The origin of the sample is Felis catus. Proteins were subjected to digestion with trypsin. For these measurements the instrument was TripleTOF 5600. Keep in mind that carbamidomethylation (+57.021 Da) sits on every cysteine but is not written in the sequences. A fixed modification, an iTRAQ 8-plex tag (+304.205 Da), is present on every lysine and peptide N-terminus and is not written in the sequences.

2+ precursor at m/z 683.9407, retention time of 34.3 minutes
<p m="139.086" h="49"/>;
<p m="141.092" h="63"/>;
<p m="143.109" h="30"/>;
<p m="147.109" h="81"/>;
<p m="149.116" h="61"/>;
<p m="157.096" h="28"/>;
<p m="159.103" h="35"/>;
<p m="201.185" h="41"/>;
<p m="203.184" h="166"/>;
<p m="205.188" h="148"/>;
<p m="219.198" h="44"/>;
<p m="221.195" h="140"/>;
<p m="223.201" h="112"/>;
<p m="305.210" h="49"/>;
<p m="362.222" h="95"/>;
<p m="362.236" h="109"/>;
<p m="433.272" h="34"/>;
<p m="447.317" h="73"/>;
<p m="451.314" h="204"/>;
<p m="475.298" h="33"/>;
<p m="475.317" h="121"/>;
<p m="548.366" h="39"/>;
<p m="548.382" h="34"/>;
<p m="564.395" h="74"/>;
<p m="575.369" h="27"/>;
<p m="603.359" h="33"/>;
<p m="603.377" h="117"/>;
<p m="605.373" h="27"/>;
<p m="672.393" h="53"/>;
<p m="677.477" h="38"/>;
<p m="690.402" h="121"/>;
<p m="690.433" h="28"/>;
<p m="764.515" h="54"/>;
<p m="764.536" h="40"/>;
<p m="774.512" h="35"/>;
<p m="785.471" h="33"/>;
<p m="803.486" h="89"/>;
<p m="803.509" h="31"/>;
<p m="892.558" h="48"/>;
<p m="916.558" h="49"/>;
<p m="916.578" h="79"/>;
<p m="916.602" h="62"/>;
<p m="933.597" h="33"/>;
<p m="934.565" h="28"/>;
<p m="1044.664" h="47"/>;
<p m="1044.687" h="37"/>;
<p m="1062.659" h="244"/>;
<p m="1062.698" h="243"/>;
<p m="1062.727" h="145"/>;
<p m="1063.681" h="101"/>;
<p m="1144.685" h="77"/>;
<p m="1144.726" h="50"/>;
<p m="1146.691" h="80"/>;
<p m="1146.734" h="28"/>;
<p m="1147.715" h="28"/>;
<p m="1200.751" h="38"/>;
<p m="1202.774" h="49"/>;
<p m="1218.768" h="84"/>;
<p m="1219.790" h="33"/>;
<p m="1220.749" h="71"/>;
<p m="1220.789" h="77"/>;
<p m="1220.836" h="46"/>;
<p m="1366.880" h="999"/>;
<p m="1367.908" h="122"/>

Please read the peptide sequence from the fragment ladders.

The precursor is at m/z 683.9407, its charge is 2+, and its neutral mass is 1365.867 Da.

y ions: C-terminus first, starting mass water plus a proton (19.018):
y1 451.314: +432.296 = K(+304.21)
y2 564.395: +113.081 = L/I
y3 677.477: +113.082 = L/I
y4 764.515: +87.038 = S
y5 892.558: +128.043 = Q
From: last y ion; to: whole peptide (MH+); difference: 474.32 = a mass that would fit A + V, or G + L/I, after taking off the terminal +304.21

b ladder (N-terminus first), start = proton (1.007):
b1 362.236: +361.229 = G with the terminal +304.21
b2 475.317: +113.081 = L/I
b3 603.377: +128.060 = Q
b4 690.402: +87.025 = S
b5 803.486: +113.084 = L/I
b6 916.578: +113.092 = L/I
Gap from the last b ion to MH+ - H2O: 432.29 = K(+304.21)

Peptide matched to the spectrum: GLQSLLK, computed mass 1365.881 Da. The steps do not tell L from I, so the letters chosen there are not shown by the ladders.

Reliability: 90%
Interpreted peaks:
* 1366.88 = precursor
* 451.31 = y1
* 475.32 = b2
* 690.40 = b4
* 603.38 = b3
* 362.24 = b1
* 803.49 = b5
* 916.58 = b6
* 564.40 = y2
* 447.32 = a2
* 764.52 = y4
* 672.39 = b4-H2O
* 305.21 = intact tag
* 892.56 = y5
* 677.48 = y3
* 785.47 = b5-H2O
* 575.37 = a3